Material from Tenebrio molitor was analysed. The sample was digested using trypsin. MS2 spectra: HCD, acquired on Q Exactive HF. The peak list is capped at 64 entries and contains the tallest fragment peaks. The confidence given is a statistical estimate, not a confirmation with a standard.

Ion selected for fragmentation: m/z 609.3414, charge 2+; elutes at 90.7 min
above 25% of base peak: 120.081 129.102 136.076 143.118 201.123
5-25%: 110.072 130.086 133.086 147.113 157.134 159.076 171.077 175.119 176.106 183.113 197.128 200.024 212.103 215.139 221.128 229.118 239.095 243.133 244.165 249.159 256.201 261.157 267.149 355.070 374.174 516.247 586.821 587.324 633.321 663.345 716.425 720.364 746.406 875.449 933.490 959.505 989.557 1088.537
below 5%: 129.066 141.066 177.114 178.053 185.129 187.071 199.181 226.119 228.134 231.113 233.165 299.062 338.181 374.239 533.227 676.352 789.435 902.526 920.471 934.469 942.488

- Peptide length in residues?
  Residue count: 11.

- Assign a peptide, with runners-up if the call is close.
  DLSSVQTLLNK
Match probability: 99%

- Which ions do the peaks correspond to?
  201.123 = a2 | 129.102 = y1-H2O | 229.118 = b2 | 147.113 = y1 | 989.557 = y9 | 261.157 = y2 | 130.086 = y1-NH3 | 716.425 = y6 | 374.239 = y3 | 902.526 = y8